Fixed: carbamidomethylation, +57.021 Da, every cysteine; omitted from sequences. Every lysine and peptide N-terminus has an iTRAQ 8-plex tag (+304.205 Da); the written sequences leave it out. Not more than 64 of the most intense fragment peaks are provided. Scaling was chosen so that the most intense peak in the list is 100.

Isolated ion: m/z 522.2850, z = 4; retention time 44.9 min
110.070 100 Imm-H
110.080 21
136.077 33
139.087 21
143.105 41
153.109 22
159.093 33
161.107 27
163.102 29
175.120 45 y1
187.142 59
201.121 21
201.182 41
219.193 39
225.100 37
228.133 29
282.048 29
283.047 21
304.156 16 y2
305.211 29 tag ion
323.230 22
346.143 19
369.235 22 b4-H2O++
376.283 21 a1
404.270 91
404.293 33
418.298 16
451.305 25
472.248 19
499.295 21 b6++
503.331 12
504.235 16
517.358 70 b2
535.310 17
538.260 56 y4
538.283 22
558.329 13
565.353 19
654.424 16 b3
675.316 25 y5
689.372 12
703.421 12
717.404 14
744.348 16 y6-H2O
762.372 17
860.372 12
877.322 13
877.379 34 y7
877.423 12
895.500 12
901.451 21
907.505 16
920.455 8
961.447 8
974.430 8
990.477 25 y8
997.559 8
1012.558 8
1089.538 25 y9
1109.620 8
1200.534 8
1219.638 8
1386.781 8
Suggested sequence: VLHTLEVLDSHSFER [almost certain, 98%]
Monoisotopic mass: 2085.1162 Da | Source protein: Mediator complex subunit Med12 domain-containing protein (MED12, A0ABI7WWH6) | Residues: 589-603 | Taxon: Felis catus | Residues the ladder does not order: V1-L2, T4-E6, D9-S10, S12-F13

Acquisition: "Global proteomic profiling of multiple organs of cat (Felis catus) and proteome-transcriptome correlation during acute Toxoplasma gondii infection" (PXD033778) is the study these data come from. Organism of origin: Felis catus. Sample details: time: 7 days post-infection. The enzyme used for digestion was trypsin. Measurements were performed with TripleTOF 5600 as the instrument.